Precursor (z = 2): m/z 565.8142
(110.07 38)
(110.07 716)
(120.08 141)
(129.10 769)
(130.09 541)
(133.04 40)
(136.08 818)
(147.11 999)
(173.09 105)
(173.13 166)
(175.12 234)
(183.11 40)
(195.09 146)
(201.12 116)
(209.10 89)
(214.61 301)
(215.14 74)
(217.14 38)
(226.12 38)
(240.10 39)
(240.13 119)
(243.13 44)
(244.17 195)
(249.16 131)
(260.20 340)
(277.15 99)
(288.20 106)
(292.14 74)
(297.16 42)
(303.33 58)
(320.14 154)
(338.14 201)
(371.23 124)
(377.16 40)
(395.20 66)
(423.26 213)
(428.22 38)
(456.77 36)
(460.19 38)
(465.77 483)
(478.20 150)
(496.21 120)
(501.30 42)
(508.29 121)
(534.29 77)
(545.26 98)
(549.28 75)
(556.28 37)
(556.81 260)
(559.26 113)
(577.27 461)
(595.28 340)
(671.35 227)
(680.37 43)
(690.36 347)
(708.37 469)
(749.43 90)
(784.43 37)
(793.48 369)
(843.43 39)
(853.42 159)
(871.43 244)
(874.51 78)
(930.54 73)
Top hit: EAHGTVIYIK [near certain]
Mods: none | Explained intensity: 78% | Bonds covered: 8 of 9 | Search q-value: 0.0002 | Precursor neutral mass: 1129.614 Da | Stretches of unproven order: G4-T5
Peak labels: 110.07 imm. H, 129.10 y1-H2O, 130.09 y1-NH3, 136.08 imm. Y, 147.11 y1, 173.09 a2, 173.13 internal TV-CO, 183.11 internal TV-H2O, 195.09 internal HG, 201.12 internal TV, 209.10 internal AH, 249.16 internal IY-CO, 260.20 y2, 277.15 internal IY, 320.14 b3-H2O, 338.14 b3, 371.23 internal GTVI, 377.16 b4-H2O, 395.20 internal HGTV, 423.26 y3, 456.77 y8-H2O++, 465.77 y8++, 478.20 b5-H2O, 496.21 b5, 501.30 y9++, 556.81 precursor-H2O++, 577.27 b6-H2O, 595.28 b6, 680.37 a7, 690.36 b7-H2O, 708.37 b7, 793.48 y7, 843.43 a8, 853.42 b8-H2O, 871.43 b8, 930.54 y8

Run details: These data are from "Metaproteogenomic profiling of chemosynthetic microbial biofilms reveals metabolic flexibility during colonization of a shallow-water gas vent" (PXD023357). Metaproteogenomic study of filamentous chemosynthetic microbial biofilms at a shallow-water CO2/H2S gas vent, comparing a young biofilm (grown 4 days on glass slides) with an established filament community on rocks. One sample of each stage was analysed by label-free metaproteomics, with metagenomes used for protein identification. Recorded for this sample: organism: microbial mat metagenome (Epsilon- and Gammaproteobacteria); material: filamentous microbial biofilm; setting: shallow-water marine gas vent, about 3 m depth; extract: total protein, Laemmli buffer and urea, in-gel trypsin digest; method: label-free nanoLC-MS/MS, C18, Q Exactive HF, data-dependent acquisition. Protease for the digest: trypsin.